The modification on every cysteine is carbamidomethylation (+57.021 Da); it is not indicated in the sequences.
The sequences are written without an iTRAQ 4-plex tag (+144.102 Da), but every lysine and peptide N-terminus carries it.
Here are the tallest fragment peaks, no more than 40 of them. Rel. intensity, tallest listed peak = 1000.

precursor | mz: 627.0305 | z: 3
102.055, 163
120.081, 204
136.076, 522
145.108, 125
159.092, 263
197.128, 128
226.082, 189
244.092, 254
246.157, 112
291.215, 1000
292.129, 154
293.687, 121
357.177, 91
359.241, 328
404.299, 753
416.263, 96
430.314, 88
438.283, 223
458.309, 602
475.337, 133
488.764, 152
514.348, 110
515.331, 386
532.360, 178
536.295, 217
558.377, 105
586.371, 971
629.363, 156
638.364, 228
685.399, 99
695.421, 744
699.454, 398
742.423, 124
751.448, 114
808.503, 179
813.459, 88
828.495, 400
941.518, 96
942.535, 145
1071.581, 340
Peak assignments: 291.215: y1+, 404.299: y2+, 532.360: y3+, 695.421: y4+, 808.503: y5+, 246.157: b1+, 359.241: b2+, 458.309: b3+, 586.371: b4+, 699.454: b5+, 828.495: b6+, 942.535: b7+, 1071.581: b8+, 514.348: y3-H2O+, 515.331: y3-NH3+, 430.314: a3+, 558.377: a4+, 226.082: EN-H2O internal, 244.092: EN internal, 292.129: YQ internal, 357.177: LEN internal, 102.055: imm E, 136.076: imm Y, 145.108: intact tag
Proposed peptides:
* TIVQLENEIYQIK [99%]
Formula: C80[13C]6H143N19[15N]2O25
Mass error: -0.5 ppm
Intensity explained: 77%
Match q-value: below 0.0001
Observed mass: 1878.070 Da

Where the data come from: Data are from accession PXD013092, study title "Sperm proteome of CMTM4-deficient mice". Sample organism: Mus musculus. The sample: material: sperm; itraq mix: Cmtm4 knockout and wild type. The digestion used trypsin. Measurements were performed with Q Exactive as the instrument.